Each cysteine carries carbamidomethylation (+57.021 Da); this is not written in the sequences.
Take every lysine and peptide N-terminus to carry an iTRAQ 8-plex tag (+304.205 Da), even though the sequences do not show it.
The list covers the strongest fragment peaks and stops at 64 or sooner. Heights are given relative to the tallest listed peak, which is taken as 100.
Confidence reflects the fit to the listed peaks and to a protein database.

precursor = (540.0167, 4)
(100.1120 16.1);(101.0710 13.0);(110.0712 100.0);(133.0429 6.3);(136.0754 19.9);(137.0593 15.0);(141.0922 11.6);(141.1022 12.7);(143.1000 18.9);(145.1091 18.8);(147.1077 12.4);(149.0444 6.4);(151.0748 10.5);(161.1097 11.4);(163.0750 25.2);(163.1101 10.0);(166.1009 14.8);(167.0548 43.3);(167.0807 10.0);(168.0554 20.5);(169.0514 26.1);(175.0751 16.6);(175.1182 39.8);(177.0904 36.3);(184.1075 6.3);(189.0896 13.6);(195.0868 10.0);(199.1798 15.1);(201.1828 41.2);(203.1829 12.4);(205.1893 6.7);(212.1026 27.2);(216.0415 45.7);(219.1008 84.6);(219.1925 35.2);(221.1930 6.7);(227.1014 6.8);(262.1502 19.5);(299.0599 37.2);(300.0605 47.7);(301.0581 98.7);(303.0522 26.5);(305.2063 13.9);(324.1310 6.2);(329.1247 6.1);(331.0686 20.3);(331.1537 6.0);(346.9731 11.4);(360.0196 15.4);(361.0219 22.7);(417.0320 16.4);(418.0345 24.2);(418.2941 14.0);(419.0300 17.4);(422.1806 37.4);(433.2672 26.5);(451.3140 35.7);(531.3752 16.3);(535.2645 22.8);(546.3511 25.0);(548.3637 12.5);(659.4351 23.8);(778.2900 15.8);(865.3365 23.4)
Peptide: QLLHGEPNVSY(+79.97)ICSR
Est. probability: 99%
Alternative assignments: none close
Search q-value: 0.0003; Neutral mass: 2156.038 Da; Residues whose order the peaks leave open: H4-V9
Marked peaks: immonium Q 101.0710, immonium H 110.0712, immonium C(cam) 133.0429, immonium Y 136.0754, y1 175.1182, immonium Y(ph) 216.0415, y2 262.1502, internal-HGE 324.1310, y3 422.1806, b1 433.2672, y4 535.2645, b2 546.3511, b3 659.4351, y5 778.2900, y6 865.3365

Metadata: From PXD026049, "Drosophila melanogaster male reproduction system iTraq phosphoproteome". In terms of species, the sample is from Drosophila melanogaster. Proteolytic enzyme: trypsin. Data were collected with HCD fragmentation on Q Exactive HF.